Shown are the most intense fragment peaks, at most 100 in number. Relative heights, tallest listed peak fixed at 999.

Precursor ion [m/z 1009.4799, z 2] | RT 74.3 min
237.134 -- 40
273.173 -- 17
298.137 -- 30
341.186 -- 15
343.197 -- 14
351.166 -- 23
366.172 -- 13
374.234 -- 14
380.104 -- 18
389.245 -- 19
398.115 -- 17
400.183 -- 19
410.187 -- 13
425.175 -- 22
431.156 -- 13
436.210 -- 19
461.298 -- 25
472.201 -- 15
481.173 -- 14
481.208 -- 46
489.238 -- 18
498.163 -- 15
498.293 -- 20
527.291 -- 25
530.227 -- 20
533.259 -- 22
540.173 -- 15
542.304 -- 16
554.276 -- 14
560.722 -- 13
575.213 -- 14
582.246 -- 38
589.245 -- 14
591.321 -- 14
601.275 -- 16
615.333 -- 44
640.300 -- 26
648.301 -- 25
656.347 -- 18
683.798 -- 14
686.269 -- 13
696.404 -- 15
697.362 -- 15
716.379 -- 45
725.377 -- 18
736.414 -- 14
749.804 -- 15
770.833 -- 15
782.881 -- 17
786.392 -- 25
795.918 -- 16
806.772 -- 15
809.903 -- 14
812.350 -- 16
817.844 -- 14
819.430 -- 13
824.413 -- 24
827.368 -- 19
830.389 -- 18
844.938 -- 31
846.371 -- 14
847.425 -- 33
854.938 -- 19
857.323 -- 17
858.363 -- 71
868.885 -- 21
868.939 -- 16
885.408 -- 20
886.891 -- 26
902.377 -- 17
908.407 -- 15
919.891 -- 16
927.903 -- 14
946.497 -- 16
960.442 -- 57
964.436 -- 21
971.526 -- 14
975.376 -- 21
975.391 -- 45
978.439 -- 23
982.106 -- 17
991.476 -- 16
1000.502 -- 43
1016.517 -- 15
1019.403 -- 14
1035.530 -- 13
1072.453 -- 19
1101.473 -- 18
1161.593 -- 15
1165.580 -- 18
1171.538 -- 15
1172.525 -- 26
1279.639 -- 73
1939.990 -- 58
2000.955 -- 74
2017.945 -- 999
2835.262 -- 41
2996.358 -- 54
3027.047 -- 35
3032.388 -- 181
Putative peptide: VHEDTFEDVVMTPELEK (high, 90%)
Modifications: none; Error: +5.1 ppm; Share of listed intensity explained: 41%; Bonds covered: 10 of 16; Source protein: Cytochrome c oxidase assembly factor 3, mitochondrial (coa3, G2TRJ9); Residues: 41-57
Fragment annotation: {"2017.95": "parent+", "858.36": "b7+", "481.21": "b4+", "716.38": "y6+", "615.33": "y5+", "237.13": "b2+", "582.25": "b5+", "847.43": "y7+", "389.25": "y3+", "1072.45": "b9+", "830.39": "y7-NH3+", "946.50": "y8+", "1171.54": "b10+", "366.17": "b3+"}

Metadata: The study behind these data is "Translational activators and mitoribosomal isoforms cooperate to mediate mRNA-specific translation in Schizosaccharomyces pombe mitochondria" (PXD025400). The origin of the sample is Schizosaccharomyces pombe 927. Sample details: material: mitochondria; extract: anti-cMyc immunoprecipitate. Enzyme used for proteolysis: trypsin. The data come from timsTOF Pro.